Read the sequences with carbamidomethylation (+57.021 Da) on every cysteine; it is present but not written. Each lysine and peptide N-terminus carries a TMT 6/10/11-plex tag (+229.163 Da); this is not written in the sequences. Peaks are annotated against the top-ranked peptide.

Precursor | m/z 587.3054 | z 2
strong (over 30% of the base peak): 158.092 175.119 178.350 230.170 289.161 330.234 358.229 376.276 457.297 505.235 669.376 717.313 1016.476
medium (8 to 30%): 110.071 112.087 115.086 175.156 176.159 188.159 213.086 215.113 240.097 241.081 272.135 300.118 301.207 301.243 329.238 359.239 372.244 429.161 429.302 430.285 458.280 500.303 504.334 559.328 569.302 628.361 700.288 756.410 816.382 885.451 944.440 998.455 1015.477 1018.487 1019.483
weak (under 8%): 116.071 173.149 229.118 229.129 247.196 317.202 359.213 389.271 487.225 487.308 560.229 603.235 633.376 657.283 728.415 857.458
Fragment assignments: 175.119 -> y1 +R, 289.161 -> y3 +GG, 505.235 -> y5 +SE, 717.313 -> y7 +PD, 816.382 -> y8 +V, 358.229 -> b1 +Q, 457.297 -> b2 +V, 669.376 -> b4 +PD, 756.410 -> b5 +S, 885.451 -> b6 +E, 158.092 -> y1-NH3, 215.113 -> y2-NH3, 272.135 -> y3-NH3, 487.225 -> y5-H2O, 603.235 -> y6-NH3, 700.288 -> y7-NH3, 330.234 -> a1, 429.302 -> a2, 728.415 -> a5, 857.458 -> a6, 213.086 -> internal PD, 300.118 -> internal PDS, 429.161 -> internal PDSE, 112.087 -> immonium R-NH3, 230.170 -> cleaved tag
Top candidate: QVPDSEGGR (confident, 99%)
Monoisotopic mass: 1172.5989 Da
Precursor error: -2.2 ppm
Intensity explained: 59%
Bonds covered: 6 of 8
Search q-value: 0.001
Protein match: Jupiter microtubule associated homolog 2 (JPT2, Q9H910)
Protein positions: 3-11
Taxon: Homo sapiens
Observed mass: 1172.596 Da
Stretches of unproven order: P3-D4

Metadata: Organisms in this study: Homo sapiens and Mus musculus. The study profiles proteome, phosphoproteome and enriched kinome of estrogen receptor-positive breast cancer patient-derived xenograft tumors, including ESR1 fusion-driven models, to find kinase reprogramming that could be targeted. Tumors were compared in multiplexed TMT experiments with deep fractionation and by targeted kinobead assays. Cryo-pulverized tumors lysed in 8M urea, LysC/trypsin digested, TMT11 labelled, high-pH RP fractionated (96 to 25 fractions); Fe-NTA phosphopeptide enrichment; Easy-nLC 1200 with Orbitrap Fusion Lumos, HCD. Conditions of this sample: material: patient-derived xenograft tumor; clinical group: ER-positive breast cancer; fraction: 05. The peptides come from proteins digested with trypsin. Fragmented by HCD.